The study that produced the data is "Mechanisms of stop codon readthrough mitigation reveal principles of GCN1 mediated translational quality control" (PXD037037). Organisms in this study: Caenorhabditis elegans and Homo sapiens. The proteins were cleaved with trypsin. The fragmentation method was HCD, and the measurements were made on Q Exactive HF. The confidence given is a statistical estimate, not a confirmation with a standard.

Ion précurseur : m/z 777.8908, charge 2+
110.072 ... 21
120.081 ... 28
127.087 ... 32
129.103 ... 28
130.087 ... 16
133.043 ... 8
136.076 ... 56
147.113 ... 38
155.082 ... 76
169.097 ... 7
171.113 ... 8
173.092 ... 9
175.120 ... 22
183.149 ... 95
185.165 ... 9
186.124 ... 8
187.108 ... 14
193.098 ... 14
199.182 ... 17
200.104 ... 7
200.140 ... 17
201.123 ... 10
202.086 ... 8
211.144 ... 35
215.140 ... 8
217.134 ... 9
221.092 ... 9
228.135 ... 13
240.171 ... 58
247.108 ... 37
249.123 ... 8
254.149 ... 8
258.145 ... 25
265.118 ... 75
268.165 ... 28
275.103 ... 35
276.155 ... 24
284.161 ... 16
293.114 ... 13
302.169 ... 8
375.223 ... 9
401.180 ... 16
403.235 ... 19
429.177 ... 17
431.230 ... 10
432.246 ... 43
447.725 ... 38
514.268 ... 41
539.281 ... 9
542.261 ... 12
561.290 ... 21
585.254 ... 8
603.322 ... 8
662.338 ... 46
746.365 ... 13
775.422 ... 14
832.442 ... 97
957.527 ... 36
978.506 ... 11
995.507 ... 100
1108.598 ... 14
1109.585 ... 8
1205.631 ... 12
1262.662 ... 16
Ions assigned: 127.087 int GP-CO, 129.103 y1-H2O, 130.087 y1-NH3, 136.076 immonium Y, 147.113 y1, 155.082 int GP, 171.113 int GI, 183.149 int PI-CO, 193.098 int YG-CO, 211.144 int PI, 215.140 int IT, 221.092 int YG, 258.145 y2-H2O, 265.118 a2, 268.165 int GPI, 275.103 b2-H2O, 276.155 y2, 293.114 b2, 375.223 y3, 429.177 b4-H2O, 431.230 int YGPI, 432.246 y4, 542.261 b5-H2O, 561.290 y5, 603.322 y11++, 662.338 y6, 775.422 y7, 832.442 y8, 995.507 y9, 1108.598 y10, 1205.631 y11, 1262.662 y12
Best match: EYGPIYGITEGVEK
ID confidence: high
Alternatives: -
PTMs: none | Molecular formula: C71H107N15O24 | Theoretical neutral mass: 1553.7613 Da | Precursor error: +3.7 ppm | Matched intensity: 66% | From protein: Putative cytochrome P450 CYP13A5 (cyp-13A5, Q27514) | Order not shown by the fragments: E1-Y2